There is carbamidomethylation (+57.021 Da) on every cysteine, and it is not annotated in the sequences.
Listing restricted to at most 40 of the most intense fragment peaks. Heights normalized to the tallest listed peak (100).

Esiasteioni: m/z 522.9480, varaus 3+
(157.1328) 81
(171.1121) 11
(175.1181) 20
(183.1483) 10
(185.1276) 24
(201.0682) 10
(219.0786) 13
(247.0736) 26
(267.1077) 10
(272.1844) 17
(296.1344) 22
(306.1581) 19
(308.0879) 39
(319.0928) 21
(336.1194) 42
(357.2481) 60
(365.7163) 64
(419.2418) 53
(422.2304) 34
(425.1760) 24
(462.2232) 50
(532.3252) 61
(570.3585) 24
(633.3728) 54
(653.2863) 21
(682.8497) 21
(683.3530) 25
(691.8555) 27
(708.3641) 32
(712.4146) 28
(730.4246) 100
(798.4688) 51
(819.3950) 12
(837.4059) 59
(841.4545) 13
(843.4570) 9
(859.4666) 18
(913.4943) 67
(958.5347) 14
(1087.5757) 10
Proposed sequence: ALTGHEVEPTLIMR [99%]
Mods: none | Calculated mass: 1565.8236 Da | Error: -0.9 ppm | Share of listed intensity explained: 61% | Backbone bonds with an ion: 10 of 13 | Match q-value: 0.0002 | Observed mass: 1565.822 Da | Order not fixed by the main ion series: A1-L2, T3-H5
Marked peaks: {"a2": 157.13, "y1": 175.12, "b2": 185.13, "int. HE": 267.11, "int. TGH": 296.13, "y2": 306.16, "y6^2+": 365.72, "y3": 419.24, "int. TGHE": 425.18, "y4": 532.33, "y5": 633.37, "y12-H2O^2+": 682.85, "y12-H2O^2+ iso1": 683.35, "y12^2+": 691.86, "b7": 708.36, "y6-H2O": 712.41, "y6": 730.42, "b8-H2O": 819.40, "b8": 837.41, "y7-H2O": 841.45, "y7": 859.47, "y8": 958.53, "y9": 1087.58}

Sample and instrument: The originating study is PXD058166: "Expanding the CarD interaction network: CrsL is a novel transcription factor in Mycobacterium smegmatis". Sample source (organism): Mycolicibacterium smegmatis. The sample: material: cells; genotype: CarD-FLAG; treatment: anhydrotetracycline induction; dose: 1 ng/mL anhydrotetracycline; time: stationary phase (24 h); medium: Middlebrook 7H9 with 0.2% glycerol and 0.05% Tween 80; extract: anti-FLAG immunoprecipitation eluate. The proteins had been digested by trypsin. Acquisition: HCD on Orbitrap Fusion Lumos.